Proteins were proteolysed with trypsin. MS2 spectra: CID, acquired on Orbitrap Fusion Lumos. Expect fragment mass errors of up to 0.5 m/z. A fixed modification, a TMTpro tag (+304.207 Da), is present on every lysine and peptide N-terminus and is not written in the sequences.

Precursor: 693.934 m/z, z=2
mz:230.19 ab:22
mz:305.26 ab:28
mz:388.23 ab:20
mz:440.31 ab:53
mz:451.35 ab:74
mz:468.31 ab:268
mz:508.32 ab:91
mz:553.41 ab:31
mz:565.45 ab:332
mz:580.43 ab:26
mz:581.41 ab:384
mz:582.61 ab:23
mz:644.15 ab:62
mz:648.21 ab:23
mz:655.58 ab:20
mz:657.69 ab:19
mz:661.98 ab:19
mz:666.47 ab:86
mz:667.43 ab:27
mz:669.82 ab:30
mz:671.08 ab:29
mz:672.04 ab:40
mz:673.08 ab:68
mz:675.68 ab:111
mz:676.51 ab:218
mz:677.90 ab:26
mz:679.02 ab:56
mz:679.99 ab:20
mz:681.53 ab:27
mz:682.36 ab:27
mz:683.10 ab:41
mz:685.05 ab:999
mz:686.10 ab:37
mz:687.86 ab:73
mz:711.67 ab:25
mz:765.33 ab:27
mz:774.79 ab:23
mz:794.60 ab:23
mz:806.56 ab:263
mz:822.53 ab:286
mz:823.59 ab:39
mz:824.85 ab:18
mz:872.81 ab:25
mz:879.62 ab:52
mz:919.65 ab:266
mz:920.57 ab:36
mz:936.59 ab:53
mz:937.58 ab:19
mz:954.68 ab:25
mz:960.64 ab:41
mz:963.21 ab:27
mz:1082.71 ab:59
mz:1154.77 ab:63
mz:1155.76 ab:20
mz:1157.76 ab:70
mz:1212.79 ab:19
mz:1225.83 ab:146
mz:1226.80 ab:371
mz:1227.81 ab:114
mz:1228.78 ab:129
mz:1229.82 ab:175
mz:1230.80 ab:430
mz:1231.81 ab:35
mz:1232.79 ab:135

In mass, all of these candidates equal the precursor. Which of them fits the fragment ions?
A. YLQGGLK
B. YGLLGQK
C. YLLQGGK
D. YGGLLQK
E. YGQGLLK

It is C, YLLQGGK. Series b and y, matched ions: 7 for A, 4 for B, 10 for C, 5 for D and 6 for E.

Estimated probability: 90%
Annotated peaks: prec-H2O^2 (685.05), b2 (581.41), y3 (565.45), b4 (822.53), b1 (468.31), y6 (919.65), y5 (806.56), b3-H2O (676.51), y2 (508.32), a3 (666.47), y1 (451.35), a1 (440.31), b6 (936.59), b5 (879.62), b4 iso1 (823.59), y6 iso1 (920.57), a2 (553.41), a4 (794.60), b6 iso1 (937.58)